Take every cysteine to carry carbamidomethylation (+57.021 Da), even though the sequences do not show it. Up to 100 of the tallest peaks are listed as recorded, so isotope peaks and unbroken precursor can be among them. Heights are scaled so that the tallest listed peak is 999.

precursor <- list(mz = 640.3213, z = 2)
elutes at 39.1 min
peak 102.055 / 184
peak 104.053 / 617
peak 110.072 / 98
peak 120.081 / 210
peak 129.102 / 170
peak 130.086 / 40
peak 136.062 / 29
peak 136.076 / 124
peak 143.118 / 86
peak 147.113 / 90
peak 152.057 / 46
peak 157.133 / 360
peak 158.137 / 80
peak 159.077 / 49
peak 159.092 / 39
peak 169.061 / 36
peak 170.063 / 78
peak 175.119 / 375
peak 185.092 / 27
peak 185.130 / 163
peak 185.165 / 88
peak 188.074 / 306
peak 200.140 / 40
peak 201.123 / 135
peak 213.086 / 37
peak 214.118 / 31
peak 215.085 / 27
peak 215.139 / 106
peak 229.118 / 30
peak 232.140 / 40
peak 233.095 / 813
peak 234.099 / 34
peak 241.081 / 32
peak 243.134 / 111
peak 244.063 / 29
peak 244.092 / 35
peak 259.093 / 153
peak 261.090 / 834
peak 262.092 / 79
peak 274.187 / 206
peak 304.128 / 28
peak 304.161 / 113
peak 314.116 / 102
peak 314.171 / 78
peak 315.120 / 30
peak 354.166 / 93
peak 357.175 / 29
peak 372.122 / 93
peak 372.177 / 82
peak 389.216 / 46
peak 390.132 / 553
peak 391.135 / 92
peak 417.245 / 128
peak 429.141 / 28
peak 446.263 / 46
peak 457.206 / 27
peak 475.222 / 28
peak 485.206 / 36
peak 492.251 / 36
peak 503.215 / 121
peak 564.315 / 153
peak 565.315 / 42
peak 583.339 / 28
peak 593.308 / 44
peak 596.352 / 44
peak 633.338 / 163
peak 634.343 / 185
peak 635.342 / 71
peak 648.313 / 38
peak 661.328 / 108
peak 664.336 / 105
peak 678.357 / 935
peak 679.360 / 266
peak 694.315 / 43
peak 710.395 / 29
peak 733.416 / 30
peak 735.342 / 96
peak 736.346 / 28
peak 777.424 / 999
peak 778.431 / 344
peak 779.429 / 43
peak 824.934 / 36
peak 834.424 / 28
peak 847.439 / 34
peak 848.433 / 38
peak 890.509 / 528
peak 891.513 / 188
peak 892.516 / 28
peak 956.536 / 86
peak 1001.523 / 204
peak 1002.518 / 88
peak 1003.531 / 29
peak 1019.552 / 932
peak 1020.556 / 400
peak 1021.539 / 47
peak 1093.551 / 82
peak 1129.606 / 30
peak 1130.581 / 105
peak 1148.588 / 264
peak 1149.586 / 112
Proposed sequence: MEELVNFIER
Certainty: 0.99
Other possibilities: none
PTMs: none | Formula: C56H90N14O18S | Backbone bonds with an ion: 9 of 9 | Protein: Integrator complex subunit 9 (INTS9, Q9NV88) | Protein positions: 137-146 | Species: Homo sapiens | Order not fixed by the main ion series: none
Peak labels:
y1: 175.119
y2: 304.161
y3: 417.245
y4: 564.315
y5: 678.357
y6: 777.424
y6^2: 389.216
y7: 890.509
y8: 1019.552
y9: 1148.588
b2: 261.090
b3: 390.132
b4: 503.215
y5-NH3: 661.328
y9-H2O: 1130.581
b3-H2O: 372.122
b4-H2O: 485.206
a2: 233.095
a4: 475.222
int(VN): 214.118
int(EL-CO): 215.139
int(EE-H2O): 241.081
int(EL): 243.134
int(EE): 259.093
int(EEL-H2O): 354.166
int(EEL): 372.177
immonium E: 102.055
immonium M: 104.053
immonium F: 120.081
a2 M+1: 234.099
b2 M+1: 262.092
b3 M+1: 391.135
y4 M+1: 565.315
y5 M+1: 679.360
y6 M+1: 778.431
y6 M+2: 779.429
y7 M+1: 891.513
y7 M+2: 892.516
y8 M+1: 1020.556
y9 M+1: 1149.586

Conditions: Sample source (organism): Homo sapiens. Experimental condition: run type: fraction series; strain: Hep3B; material: cells; health: hepatocellular carcinoma; method: Q Exactive, data-dependent LC-MS/MS; fraction: fraction 5. Fragmentation used: HCD.